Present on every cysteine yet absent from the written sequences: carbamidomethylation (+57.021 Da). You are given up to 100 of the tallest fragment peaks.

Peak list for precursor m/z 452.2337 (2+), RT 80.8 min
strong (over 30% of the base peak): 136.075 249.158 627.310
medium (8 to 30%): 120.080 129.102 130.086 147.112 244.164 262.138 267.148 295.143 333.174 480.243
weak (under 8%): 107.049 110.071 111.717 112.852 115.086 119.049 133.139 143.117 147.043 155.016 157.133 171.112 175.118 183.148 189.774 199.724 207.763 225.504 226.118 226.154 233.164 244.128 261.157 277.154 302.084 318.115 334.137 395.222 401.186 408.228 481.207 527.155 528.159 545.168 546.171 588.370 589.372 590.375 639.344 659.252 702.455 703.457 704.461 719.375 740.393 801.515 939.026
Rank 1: YIFFADK (0.99)
Modifications: none; Molecular formula: C46H62N8O11; Calculated mass: 902.4538 Da; Mass error: -1.1 ppm; Share of listed intensity explained: 74%; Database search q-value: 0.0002; Order taken from the database: none
Peak identities: 120.080 is imm F, 129.102 is y1-H2O, 130.086 is y1-NH3, 136.075 is imm Y, 147.112 is y1, 233.164 is int IF-CO, 244.128 is y2-H2O, 249.158 is a2, 261.157 is int IF, 262.138 is y2, 267.148 is int FF-CO, 277.154 is b2, 295.143 is int FF, 333.174 is y3, 334.137 is int FAD, 408.228 is int IFF, 480.243 is y4, 481.207 is int FFAD, 627.310 is y5, 740.393 is y6

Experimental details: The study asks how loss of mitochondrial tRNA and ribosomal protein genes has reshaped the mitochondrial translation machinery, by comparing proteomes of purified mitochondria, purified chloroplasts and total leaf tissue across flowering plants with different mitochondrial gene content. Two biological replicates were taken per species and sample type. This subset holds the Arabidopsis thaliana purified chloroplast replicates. Sample conditions: organism: Arabidopsis thaliana; strain: Col-0; material: purified chloroplasts from rosette leaves; time: about 9 weeks after sowing; medium: potting mix, short day (10 h light); extract: PreOmics iST lysis, S-trap tryptic digest. Protein digestion was performed with trypsin. Measured on Q Exactive HF (HCD).